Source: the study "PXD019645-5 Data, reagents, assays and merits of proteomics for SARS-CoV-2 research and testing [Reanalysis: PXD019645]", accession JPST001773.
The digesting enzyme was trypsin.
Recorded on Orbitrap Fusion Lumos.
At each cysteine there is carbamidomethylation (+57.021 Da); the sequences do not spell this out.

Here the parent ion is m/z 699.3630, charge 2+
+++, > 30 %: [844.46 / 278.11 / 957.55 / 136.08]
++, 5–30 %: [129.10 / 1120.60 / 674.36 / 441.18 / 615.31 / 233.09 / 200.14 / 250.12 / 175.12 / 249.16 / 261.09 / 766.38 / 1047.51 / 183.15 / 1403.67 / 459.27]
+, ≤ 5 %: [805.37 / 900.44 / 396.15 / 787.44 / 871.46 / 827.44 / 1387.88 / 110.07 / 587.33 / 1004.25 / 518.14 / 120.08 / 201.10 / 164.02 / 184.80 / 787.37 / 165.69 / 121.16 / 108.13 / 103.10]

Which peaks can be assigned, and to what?
- immonium Y, 136.08
- y(1), 175.12
- a(2), 250.12
- b(2)-17, 261.09
- b(2), 278.11
- b(3), 441.18
- y(4), 459.27
- y(6), 674.36
- y(7), 787.44
- y(8)-17, 827.44
- y(8), 844.46
- y(9), 957.55
- y(10), 1120.60

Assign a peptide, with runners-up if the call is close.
{"YNYIGLSQGNLR": 0.99}